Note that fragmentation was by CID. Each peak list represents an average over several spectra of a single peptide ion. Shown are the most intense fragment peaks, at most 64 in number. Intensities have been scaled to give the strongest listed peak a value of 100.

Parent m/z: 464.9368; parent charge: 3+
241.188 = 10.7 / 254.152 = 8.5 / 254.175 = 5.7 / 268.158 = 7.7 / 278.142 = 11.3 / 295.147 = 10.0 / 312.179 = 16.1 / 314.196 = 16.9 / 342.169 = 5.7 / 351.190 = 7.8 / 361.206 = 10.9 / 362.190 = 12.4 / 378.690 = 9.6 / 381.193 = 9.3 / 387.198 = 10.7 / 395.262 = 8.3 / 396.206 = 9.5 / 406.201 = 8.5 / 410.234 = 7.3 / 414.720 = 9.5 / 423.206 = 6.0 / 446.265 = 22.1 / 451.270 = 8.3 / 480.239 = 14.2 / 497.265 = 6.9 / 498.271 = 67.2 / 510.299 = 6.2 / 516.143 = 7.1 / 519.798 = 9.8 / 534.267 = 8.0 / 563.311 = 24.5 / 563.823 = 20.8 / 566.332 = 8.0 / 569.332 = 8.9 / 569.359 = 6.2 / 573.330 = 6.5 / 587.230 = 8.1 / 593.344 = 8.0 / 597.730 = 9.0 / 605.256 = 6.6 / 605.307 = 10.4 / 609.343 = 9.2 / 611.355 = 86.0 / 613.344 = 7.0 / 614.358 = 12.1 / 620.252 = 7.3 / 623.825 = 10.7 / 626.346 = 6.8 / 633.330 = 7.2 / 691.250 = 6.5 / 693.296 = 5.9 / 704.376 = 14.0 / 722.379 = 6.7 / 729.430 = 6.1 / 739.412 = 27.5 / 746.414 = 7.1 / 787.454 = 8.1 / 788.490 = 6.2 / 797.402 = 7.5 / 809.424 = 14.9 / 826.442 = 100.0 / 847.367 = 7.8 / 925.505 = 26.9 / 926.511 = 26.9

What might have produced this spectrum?
GPLSLVSQLSVHR (99%)

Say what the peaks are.
826.442: y7, 611.355: y5, 498.271: y4, 739.412: y6, 925.505: y8, 926.511: y8 M+1, 563.311: y10 2+, 312.179: y2, 809.424: y7-NH3, 361.206: y6-H2O 2+, 295.147: y2-NH3, 519.798: y9 2+, 593.344: y5-H2O, 268.158: b3, 722.379: y6-NH3

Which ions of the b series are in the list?
b3.